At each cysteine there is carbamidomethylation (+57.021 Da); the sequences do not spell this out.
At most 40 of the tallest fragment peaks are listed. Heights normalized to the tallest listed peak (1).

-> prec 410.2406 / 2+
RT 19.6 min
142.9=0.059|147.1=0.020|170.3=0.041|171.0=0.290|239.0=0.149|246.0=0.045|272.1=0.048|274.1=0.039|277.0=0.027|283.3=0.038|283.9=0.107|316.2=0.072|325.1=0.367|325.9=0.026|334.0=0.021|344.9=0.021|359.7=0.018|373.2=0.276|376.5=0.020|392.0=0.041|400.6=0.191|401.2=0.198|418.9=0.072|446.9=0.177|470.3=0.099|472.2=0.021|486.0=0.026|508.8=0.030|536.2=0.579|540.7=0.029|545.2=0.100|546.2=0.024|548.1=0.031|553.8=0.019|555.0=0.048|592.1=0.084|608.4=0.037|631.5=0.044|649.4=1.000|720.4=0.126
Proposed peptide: VALYTPR (confident)
Mods: none
Calculated mass: 818.4650 Da
Precursor error: +2.0 ppm
Bonds covered: 5 of 6
Protein's organism: Akkermansia muciniphila
Measured neutral mass: 818.467 Da
Residues whose order the peaks leave open: P6-R7
What each peak is:
142.9=0.059 [a2]|147.1=0.020 [?]|170.3=0.041 [?]|171.0=0.290 [b2]|239.0=0.149 [?]|246.0=0.045 [?]|272.1=0.048 [y2]|274.1=0.039 [?]|277.0=0.027 [?]|283.3=0.038 [?]|283.9=0.107 [b3]|316.2=0.072 [?]|325.1=0.367 [y5++]|325.9=0.026 [?]|334.0=0.021 [?]|344.9=0.021 [?]|359.7=0.018 [?]|373.2=0.276 [y3]|376.5=0.020 [?]|392.0=0.041 [?]|400.6=0.191 [?]|401.2=0.198 [precursor-H2O++]|418.9=0.072 [?]|446.9=0.177 [?]|470.3=0.099 [?]|472.2=0.021 [?]|486.0=0.026 [?]|508.8=0.030 [?]|536.2=0.579 [y4]|540.7=0.029 [?]|545.2=0.100 [?]|546.2=0.024 [?]|548.1=0.031 [b5]|553.8=0.019 [?]|555.0=0.048 [?]|592.1=0.084 [?]|608.4=0.037 [?]|631.5=0.044 [?]|649.4=1.000 [y5]|720.4=0.126 [y6]

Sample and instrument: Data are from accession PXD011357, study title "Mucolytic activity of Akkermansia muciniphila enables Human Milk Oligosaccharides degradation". Derived from Akkermansia muciniphila ATCC BAA-835. The study asks whether Akkermansia muciniphila can grow on human milk and degrade human milk oligosaccharides using its mucin-degrading enzymes. Label-free proteomics compared cells grown in basal medium with purified mucin (15 h) against cells grown with 10% human milk (48 h), with 4 biological replicates each and each gel lane cut into three slices. The sample: strain: Muc T (ATCC BAA-835); material: cells; genotype: wild type; medium: basal medium with 0.5% purified mucin; time: 15 h. The peptides result from digestion with trypsin. Spectra were acquired by CID fragmentation; the instrument was LTQ Orbitrap. Fragment tolerance: 0.5 m/z.